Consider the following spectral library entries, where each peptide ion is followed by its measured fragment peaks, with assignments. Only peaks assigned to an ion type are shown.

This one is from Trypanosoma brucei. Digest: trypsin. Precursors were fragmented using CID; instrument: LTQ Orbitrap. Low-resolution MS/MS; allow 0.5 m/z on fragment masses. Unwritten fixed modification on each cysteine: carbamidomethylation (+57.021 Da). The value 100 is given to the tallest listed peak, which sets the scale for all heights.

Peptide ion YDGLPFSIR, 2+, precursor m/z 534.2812
251.15 | 2 [a2],
279.04 | 7 [b2],
336.18 | 7 [b3],
421.23 | 22 [a4],
431.10 | 6 [b4-H2O],
449.15 | 29 [b4],
450.17 | 3 [b4 isotope],
525.28 | 2 [precursor-H2O++],
619.37 | 100 [y5],
620.35 | 16 [y5 isotope],
789.45 | 18 [y7],
790.46 | 4 [y7 isotope]
Confidence: very high

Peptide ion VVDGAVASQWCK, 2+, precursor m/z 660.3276
307.24 | 11 [y2],
343.13 | 10 [a4],
414.27 | 5 [a5],
442.28 | 17 [b5],
493.20 | 26 [y3],
494.26 | 7 [y3 isotope],
513.25 | 9 [a6],
541.26 | 37 [b6],
542.33 | 5 [b6 isotope],
612.21 | 43 [b7],
613.38 | 10 [b7 isotope],
621.36 | 17 [y4],
622.42 | 7 [y4 isotope],
651.32 | 13 [precursor-H2O++],
699.26 | 10 [b8],
708.31 | 72 [y5],
709.23 | 22 [y5 isotope],
779.34 | 100 [y6],
780.39 | 28 [y6 isotope],
809.45 | 6 [b9-H2O],
827.46 | 18 [b9],
828.45 | 7 [b9 isotope],
878.42 | 47 [y7],
879.47 | 17 [y7 isotope],
949.47 | 6 [y8],
995.38 | 5 [b10-H2O],
1006.65 | 9 [y9],
1013.32 | 13 [b10],
1121.41 | 26 [y10],
1122.40 | 14 [y10 isotope],
1155.39 | 8 [b11-H2O],
1173.40 | 36 [b11],
1174.52 | 13 [b11 isotope]
Confidence: very high